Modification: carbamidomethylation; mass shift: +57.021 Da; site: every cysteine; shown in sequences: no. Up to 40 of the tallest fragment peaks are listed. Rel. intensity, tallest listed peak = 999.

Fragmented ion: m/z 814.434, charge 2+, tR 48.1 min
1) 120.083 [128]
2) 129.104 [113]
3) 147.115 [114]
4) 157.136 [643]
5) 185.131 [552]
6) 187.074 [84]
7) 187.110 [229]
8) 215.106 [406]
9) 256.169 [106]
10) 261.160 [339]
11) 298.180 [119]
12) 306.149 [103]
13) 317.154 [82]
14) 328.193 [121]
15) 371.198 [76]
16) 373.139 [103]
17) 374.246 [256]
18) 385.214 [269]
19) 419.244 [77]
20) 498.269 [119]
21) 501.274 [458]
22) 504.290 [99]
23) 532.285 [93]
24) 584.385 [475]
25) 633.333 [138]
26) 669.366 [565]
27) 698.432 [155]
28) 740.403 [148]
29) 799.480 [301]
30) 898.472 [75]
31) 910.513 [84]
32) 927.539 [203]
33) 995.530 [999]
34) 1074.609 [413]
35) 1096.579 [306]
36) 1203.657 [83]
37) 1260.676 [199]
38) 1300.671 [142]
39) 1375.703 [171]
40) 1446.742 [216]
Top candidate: DVLGFTPSAAPAPEQK
Confidence in the match: 99%
Mods: none; Chemical formula: C73H114N18O24; Backbone bonds with an ion: 10 of 15; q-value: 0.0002; Organism: Brochothrix thermosphacta; Precursor neutral mass: 1626.853 Da; Order not shown by the fragments: D1-V2, S8-A9, P11-A12, P13-Q15
Fragment assignments: {"imm. F": 120.083, "y1-18": 129.104, "y1": 147.115, "a2": 187.110, "b2": 215.106, "int. GFT": 306.149, "b3": 328.193, "b4": 385.214, "y10^2": 498.269, "y4": 501.274, "a5": 504.290, "b5": 532.285, "b6": 633.333, "y6": 669.366, "y7": 740.403, "y9": 898.472, "y10": 995.530, "y11": 1096.579, "y13": 1300.671}

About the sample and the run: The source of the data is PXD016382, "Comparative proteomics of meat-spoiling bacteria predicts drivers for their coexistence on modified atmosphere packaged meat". Sample conditions: material: bacterial cells; medium: meat simulation medium; time: exponential growth phase. Proteins were digested with trypsin. MS2 spectra: HCD, acquired on Q Exactive HF-X.